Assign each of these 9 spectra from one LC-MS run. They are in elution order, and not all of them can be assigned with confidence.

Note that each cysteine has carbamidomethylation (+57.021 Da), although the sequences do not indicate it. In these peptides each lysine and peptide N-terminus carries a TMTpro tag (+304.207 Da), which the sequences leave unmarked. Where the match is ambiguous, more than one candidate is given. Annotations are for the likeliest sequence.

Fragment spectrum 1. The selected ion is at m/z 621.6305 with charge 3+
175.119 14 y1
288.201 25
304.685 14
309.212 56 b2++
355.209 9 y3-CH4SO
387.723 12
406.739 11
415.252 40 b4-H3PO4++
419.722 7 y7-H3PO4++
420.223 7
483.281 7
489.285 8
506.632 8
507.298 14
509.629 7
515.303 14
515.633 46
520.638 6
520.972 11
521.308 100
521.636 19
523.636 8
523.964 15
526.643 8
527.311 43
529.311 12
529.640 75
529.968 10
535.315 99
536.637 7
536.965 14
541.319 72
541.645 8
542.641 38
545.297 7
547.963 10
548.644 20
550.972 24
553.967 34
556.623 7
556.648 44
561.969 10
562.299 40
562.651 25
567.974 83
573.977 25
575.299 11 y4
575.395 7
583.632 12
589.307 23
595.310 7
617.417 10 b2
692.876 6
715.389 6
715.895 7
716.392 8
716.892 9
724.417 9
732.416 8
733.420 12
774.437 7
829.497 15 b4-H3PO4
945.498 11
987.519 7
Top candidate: RRET[Phospho]PS[Phospho]PRPM[Oxidation]R (0.90)
Mods: phosphorylation on T4, phosphorylation on S6 and oxidation on M10
Molecular formula: C64[13C]7H126N24[15N]2O26P2S
Matched intensity: 12%
Bond coverage: 3 of 10
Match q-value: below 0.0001
Protein: Serine/arginine repetitive matrix protein 2 (SRRM2, Q9UQ35)

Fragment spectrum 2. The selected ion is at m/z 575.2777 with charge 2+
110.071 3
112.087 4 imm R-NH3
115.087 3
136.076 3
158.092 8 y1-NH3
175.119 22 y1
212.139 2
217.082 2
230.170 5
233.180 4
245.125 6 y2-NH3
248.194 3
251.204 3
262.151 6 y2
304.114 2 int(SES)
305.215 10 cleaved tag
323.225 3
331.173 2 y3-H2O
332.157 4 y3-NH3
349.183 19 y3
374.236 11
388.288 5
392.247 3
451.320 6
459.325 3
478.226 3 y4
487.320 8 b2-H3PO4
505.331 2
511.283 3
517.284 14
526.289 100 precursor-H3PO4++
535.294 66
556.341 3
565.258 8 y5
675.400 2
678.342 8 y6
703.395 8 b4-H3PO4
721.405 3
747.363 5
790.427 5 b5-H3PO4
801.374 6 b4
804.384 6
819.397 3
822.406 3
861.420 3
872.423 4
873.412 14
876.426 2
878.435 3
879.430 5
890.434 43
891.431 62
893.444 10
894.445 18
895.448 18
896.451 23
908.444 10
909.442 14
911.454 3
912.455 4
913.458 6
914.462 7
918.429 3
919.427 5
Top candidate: S[Phospho]ISESSR (0.95)
Mods: phosphorylation on S1
Molecular formula: C37[13C]7H78N11[15N]2O20P
Matched intensity: 35%
Bond coverage: 6 of 6
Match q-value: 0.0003

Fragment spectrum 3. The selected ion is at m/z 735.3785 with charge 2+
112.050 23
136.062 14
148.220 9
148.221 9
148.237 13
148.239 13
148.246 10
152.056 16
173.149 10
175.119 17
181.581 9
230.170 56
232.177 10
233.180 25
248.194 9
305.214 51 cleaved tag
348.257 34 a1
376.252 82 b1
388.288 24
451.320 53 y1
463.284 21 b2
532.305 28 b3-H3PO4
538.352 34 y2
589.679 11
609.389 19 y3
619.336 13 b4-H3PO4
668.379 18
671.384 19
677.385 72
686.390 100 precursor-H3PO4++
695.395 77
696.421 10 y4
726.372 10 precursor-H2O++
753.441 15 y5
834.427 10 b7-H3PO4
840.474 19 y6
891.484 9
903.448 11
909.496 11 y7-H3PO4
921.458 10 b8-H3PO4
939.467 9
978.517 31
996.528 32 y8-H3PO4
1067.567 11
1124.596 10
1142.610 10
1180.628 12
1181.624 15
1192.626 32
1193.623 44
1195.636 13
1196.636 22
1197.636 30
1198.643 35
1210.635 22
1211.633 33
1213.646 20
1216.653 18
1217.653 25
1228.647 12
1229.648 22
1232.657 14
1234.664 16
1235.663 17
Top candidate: ASS[Phospho]SGSASK (0.95)
Mods: phosphorylation on S3
Molecular formula: C45[13C]14H103N12[15N]4O24P
Matched intensity: 37%
Bond coverage: 8 of 8
Protein: Microtubule-associated protein RP/EB family member 2 (MAPRE2, Q15555)

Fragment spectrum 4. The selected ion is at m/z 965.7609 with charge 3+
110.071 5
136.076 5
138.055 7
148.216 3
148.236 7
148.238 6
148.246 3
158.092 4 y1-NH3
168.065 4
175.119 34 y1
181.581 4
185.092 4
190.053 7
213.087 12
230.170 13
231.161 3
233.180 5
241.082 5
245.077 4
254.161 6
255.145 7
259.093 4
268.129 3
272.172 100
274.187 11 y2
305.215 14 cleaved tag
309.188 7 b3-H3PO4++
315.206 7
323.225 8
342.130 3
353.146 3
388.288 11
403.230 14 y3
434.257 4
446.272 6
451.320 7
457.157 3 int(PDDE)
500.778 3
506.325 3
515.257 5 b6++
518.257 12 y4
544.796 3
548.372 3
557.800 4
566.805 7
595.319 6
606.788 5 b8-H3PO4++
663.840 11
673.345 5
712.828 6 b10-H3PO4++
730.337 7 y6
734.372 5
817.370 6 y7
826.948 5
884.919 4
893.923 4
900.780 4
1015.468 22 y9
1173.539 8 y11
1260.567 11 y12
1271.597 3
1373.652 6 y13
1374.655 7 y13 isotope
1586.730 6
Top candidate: SRS[Phospho]LSNS[Phospho]NPDISGTPTSPDDEVR (0.45); alternatively S[Phospho]RSLSNS[Phospho]NPDISGTPTSPDDEVR (0.30); alternatively SRSLS[Phospho]NS[Phospho]NPDISGTPTSPDDEVR (0.10); alternatively SRS[Phospho]LS[Phospho]NSNPDISGTPTSPDDEVR (0.05)
The peaks do not settle the modification site.
Protein: Dedicator of cytokinesis protein 7 (DOCK7, Q96N67)

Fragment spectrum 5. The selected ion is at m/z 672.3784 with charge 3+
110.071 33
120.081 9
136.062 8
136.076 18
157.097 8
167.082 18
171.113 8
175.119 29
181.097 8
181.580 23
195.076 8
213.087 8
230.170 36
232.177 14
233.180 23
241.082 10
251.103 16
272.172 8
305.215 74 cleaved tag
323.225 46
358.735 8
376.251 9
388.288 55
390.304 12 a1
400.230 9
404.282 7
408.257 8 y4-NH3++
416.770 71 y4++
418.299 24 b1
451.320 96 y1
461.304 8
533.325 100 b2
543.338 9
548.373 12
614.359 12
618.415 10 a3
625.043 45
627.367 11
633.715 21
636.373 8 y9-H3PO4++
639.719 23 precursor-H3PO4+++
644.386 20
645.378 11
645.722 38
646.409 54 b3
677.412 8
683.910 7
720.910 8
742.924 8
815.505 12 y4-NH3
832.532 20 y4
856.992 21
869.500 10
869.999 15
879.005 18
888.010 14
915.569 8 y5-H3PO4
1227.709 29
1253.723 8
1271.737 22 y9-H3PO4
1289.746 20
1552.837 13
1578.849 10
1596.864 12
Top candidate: LDIPTGTT[Phospho]PQRK (0.85); alternatively LDIPT[Phospho]GTTPQRK (0.10); alternatively LDIPTGT[Phospho]TPQRK (0.05)
The peaks do not settle the modification site.
Mods: phosphorylation on T8
Molecular formula: C73[13C]14H150N19[15N]4O28P
Matched intensity: 40%
Bond coverage: 5 of 11
Protein: Kinesin-like protein KIF11 (KIF11, P52732)

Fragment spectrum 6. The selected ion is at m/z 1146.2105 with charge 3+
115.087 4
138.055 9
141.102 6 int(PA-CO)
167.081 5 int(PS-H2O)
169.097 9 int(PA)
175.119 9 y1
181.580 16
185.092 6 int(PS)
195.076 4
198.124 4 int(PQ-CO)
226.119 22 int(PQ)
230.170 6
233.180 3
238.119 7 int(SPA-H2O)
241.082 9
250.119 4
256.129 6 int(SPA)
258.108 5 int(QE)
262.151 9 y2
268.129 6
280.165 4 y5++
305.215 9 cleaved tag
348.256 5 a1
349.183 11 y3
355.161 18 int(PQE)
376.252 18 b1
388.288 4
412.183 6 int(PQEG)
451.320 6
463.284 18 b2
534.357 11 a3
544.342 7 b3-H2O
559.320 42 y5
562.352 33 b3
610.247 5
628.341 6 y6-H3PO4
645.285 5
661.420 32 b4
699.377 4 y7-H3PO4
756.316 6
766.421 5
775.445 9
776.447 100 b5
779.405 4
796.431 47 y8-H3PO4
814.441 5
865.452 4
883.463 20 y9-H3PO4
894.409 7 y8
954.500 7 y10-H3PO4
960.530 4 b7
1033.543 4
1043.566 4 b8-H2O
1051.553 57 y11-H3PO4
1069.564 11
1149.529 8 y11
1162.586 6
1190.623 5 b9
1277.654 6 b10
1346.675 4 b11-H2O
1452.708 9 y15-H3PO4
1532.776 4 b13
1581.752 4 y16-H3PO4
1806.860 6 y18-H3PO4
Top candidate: ASVVDPSTESSPAPQEGSEQPASPAS[Phospho]PLSSR (0.99)
Mods: phosphorylation on S26
Molecular formula: C134[13C]7H228N37[15N]2O58P
Matched intensity: 82%
Bond coverage: 15 of 30
Protein: TBC1 domain family member 9B (TBC1D9B, Q66K14)

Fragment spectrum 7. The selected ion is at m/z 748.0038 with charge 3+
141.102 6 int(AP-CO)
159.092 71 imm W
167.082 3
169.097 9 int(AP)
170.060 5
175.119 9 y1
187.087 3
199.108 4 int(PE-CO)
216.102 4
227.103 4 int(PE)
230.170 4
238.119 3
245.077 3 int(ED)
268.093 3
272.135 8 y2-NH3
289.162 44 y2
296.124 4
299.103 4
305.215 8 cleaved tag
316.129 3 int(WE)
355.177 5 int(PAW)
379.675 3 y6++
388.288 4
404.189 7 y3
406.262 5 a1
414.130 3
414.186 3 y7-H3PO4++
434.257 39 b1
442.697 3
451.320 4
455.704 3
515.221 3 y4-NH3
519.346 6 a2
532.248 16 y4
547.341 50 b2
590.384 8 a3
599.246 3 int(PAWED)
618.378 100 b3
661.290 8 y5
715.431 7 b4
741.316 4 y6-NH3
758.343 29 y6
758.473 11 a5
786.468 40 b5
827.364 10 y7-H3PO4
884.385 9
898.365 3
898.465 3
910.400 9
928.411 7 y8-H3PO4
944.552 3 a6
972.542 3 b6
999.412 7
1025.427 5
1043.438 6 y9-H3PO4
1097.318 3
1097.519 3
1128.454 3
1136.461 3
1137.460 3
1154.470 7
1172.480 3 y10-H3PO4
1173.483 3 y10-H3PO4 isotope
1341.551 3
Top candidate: ELAPAWEDTS[Phospho]PEQDNR (0.98)
Mods: phosphorylation on S10
Molecular formula: C86[13C]7H142N23[15N]2O37P
Matched intensity: 83%
Bond coverage: 12 of 15
Protein: Microtubule-associated protein 1A (MAP1A, P78559)

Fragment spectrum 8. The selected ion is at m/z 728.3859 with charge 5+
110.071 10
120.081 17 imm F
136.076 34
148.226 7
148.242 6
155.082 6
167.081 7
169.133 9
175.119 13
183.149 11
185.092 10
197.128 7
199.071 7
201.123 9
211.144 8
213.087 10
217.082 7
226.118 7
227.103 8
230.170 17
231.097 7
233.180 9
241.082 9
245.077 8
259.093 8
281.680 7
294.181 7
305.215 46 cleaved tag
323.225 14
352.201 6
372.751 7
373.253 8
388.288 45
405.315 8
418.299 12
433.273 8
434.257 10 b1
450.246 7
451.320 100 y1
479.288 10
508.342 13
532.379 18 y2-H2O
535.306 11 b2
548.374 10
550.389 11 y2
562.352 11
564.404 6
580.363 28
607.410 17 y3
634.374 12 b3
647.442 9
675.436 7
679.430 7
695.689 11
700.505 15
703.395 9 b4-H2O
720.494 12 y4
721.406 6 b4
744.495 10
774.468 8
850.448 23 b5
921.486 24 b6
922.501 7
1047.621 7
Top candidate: ETVSEAPPLLFS[Phospho]DEEEKEAQLGVK (0.90)
Mods: phosphorylation on S12
Molecular formula: C140[13C]21H261N30[15N]6O55P
Matched intensity: 38%
Bond coverage: 10 of 23
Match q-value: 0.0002

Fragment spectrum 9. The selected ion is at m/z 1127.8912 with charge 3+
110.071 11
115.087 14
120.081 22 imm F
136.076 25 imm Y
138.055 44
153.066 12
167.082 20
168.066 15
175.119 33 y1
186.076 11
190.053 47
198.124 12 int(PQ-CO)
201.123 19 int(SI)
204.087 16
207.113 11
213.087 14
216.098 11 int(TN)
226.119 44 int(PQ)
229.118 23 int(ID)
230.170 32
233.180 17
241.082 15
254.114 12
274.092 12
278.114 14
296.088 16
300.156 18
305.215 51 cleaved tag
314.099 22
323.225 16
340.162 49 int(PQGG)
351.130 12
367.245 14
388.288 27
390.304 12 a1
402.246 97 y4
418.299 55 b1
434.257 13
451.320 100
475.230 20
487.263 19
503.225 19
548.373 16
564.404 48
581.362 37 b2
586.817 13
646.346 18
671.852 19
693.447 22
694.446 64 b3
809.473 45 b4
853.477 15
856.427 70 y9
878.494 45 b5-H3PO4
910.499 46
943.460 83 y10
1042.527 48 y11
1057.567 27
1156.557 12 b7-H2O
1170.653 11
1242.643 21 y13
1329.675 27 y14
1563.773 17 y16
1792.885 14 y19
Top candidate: IYIDS[Phospho]PTNTSISAASFSSLVSPQGGDGVAR (0.90)
Mods: phosphorylation on S5
Molecular formula: C137[13C]7H231N36[15N]2O53P
Matched intensity: 52%
Bond coverage: 13 of 29
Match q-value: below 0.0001
Protein: Sphingomyelin phosphodiesterase 3 (SMPD3, Q9NY59)

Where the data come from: Source organism: Homo sapiens. Experimental condition: material: cortical organoids. Proteolytic enzyme: trypsin. Data were collected with HCD fragmentation on Orbitrap Fusion Lumos.